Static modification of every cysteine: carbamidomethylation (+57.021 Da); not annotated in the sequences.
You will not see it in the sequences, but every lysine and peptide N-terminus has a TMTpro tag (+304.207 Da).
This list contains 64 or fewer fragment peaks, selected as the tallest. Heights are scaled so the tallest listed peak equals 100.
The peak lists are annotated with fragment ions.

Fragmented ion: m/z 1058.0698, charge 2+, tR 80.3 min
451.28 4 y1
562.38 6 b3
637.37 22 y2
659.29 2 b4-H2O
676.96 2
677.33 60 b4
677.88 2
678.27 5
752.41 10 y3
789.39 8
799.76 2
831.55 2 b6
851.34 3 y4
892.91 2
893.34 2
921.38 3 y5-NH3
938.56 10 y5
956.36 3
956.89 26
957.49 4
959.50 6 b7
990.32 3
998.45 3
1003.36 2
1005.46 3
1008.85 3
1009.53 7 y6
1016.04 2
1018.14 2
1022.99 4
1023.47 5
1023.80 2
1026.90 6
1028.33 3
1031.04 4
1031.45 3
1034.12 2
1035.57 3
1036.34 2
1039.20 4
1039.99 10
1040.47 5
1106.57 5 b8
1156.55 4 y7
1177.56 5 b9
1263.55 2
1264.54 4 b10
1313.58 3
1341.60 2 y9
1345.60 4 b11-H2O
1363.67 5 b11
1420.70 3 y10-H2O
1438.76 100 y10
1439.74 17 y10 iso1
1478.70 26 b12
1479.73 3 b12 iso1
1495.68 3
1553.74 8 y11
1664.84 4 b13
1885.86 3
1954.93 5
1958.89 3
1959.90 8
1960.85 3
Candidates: {"GTVDPGQFASVDWK": "99%"}
Modified residues: only the fixed ones; Elemental formula: C84[13C]14H149N19[15N]4O28; Bonds covered: 11 of 13; Organism: Streptomyces formicae; Observed mass: 2114.125 Da

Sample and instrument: The sample was taken from Streptomyces formicae. The sample: material: whole-cell biomass; medium: SFM agar; time: 5 days growth. Proteins were digested with trypsin. Precursors were fragmented using CID; instrument: Orbitrap Eclipse. Expect fragment mass errors of up to 0.5 m/z.